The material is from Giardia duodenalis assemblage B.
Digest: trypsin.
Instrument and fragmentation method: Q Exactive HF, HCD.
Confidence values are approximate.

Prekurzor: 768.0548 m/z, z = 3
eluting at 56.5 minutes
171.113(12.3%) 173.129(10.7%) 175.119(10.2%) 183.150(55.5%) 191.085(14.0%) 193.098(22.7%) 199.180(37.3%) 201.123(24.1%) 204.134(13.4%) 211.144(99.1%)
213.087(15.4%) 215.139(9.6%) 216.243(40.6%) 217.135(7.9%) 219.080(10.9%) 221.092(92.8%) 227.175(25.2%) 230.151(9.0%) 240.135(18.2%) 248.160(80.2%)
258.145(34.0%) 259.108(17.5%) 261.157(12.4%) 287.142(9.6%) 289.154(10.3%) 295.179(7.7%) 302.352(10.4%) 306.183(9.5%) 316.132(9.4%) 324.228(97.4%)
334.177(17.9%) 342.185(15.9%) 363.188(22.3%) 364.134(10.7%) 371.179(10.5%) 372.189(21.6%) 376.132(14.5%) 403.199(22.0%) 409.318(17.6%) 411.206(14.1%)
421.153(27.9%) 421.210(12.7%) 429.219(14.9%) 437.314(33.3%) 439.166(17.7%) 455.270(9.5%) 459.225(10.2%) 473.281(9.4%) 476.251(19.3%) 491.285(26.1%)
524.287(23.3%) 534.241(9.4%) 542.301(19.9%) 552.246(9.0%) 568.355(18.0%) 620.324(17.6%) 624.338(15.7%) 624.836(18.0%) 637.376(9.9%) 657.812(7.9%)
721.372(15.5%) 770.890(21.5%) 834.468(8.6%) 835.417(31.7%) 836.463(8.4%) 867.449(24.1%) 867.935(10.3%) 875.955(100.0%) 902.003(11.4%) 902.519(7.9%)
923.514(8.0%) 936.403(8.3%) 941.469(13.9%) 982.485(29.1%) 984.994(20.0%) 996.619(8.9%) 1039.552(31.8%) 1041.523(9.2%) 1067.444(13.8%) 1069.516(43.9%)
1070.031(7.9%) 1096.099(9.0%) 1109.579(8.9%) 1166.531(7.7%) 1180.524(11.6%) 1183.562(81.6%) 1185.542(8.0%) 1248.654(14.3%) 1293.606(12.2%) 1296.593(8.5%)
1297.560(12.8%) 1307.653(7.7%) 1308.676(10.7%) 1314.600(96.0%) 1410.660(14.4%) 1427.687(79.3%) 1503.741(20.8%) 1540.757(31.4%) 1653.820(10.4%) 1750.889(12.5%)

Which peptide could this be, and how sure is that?
YGISMPLLLMNSFNTEKDTK
Confidence: 0.99
Runners-up: -

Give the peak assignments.
171.113 int(GI) | 173.129 int(IS-28) | 183.150 int(PL-28) | 191.085 int(SM-28) | 193.098 a2 | 199.180 int(LL-28) | 201.123 int(IS) | 211.144 int(PL) | 219.080 int(SM) | 221.092 b2 | 227.175 int(LL) | 230.151 y2-18 | 240.135 int(EK-18) | 248.160 y2 | 258.145 int(EK) | 306.183 a3 | 316.132 int(SMP) | 324.228 int(PLL) | 334.177 b3 | 342.185 int(MPL) | 363.188 y3 | 403.199 b4-18 | 421.210 b4 | 429.219 int(ISMP) | 437.314 int(PLLL) | 455.270 int(MPLL) | 491.285 y4 | 534.241 b5-18 | 552.246 b5 | 568.355 int(PLLLM) | 620.324 y5 | 657.812 y11^2 | 721.372 y6 | 770.890 y13^2 | 835.417 y7 | 867.449 y15-17^2 | 875.955 y15^2 | 941.469 y16^2 | 982.485 y8 | 984.994 y17^2 | 1041.523 y18^2 | 1069.516 y9 | 1070.031 y19^2 | 1166.531 y10-17 | 1183.562 y10 | 1296.593 y11-18 | 1297.560 y11-17 | 1314.600 y11 | 1410.660 y12-17 | 1427.687 y12 | 1540.757 y13 | 1750.889 y15

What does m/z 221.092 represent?
Assignment for m/z 221.092: b2, i.e. the first 2 residues (YG), charge 1+.

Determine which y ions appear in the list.
y2, y3, y4, y5, y6, y7, y8, y9, y10, y11, y12, y13, y15, y16, y17, y18 and y19.

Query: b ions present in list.
b2, b3, b4 and b5.